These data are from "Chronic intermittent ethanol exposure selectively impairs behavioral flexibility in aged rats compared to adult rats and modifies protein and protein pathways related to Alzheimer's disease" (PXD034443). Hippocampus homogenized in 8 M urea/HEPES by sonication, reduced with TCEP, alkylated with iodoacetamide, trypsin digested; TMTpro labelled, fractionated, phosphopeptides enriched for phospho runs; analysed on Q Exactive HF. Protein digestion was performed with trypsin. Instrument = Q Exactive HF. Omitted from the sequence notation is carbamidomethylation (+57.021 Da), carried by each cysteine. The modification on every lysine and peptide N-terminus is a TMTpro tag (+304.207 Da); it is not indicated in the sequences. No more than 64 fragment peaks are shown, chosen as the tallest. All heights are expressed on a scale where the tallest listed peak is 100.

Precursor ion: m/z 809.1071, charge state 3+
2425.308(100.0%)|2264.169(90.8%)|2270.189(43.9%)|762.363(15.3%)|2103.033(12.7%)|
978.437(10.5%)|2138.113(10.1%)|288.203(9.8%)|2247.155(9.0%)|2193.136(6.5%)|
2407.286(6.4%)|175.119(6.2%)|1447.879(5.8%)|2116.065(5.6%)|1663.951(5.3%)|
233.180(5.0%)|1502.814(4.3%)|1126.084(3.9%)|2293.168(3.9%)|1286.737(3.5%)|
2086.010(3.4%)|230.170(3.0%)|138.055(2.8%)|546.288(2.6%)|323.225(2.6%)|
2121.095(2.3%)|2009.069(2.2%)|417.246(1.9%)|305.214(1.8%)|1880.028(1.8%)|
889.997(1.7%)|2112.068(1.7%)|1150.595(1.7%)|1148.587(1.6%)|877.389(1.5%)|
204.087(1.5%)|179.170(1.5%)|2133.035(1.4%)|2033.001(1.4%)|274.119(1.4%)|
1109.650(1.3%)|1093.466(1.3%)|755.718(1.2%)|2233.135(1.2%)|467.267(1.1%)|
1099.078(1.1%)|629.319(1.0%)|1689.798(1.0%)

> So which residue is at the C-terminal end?
Arginine, written R.

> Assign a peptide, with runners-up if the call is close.
KM(diox)KDTDSEEEIR
Match confidence: 90%
Alternative assignments: none close

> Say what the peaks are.
y_1 +R at 175.12, y_2 +I at 288.20, y_3 +E at 417.25, y_4 +E at 546.29, y_6 +SE at 762.36, y_7 +D at 877.39, y_8 +T at 978.44, y_9 +D at 1093.47, b_4 at 1447.88, b_6 +TD at 1663.95, b_8 +SE at 1880.03, b_9 +E at 2009.07, b_10 +E at 2138.11, b_10-NH3 at 2121.10, parent at 2425.31, cleaved tag at 305.21

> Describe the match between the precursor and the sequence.
The calculated m/z comes out at 809.1069, for an error of +0.3 ppm.

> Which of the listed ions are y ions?
y1, y2, y3, y4, y6, y7, y8 and y9.

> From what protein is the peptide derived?
Calmodulin-1 (Calm1, P0DP29), residues 76 to 87; the same sequence is also encoded elsewhere (other genes: 4).